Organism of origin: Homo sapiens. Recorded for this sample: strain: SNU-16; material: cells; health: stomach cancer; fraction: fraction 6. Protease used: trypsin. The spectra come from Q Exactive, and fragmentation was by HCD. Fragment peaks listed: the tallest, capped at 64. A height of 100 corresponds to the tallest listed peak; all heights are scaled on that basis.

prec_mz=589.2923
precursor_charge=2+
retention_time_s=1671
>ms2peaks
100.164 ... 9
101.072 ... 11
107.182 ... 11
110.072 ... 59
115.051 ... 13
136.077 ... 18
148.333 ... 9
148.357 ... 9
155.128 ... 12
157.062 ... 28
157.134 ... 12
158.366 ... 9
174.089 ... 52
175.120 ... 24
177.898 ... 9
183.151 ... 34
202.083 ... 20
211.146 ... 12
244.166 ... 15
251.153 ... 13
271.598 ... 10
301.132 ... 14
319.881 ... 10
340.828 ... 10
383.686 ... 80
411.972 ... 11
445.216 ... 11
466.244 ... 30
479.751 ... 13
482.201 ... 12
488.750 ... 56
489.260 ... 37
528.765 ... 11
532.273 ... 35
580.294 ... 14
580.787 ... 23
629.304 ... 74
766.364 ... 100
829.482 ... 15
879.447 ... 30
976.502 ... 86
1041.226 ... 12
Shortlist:
* NSPLHYYQR, high, 99%
PTMs: none | Molecular formula: C53H76N16O15 | Monoisotopic mass: 1176.5676 Da | Precursor error: +2.1 ppm | Protein: Transmembrane protein 45B (TMEM45B, Q96B21) | Location: 36-44 | Order not shown by the fragments: Y7-Q8
Marked peaks: immonium Q = 101.07; immonium H = 110.07; immonium Y = 136.08; a2 = 174.09; y1 = 175.12; int PL-CO = 183.15; b2 = 202.08; int PL = 211.15; int LH = 251.15; int HY = 301.13; y5++ = 383.69; y3 = 466.24; y7++ = 488.75; y8++ = 532.27; parent-H2O++ = 580.29; parent-NH3++ = 580.79; y4 = 629.30; y5 = 766.36; y6 = 879.45; y7 = 976.50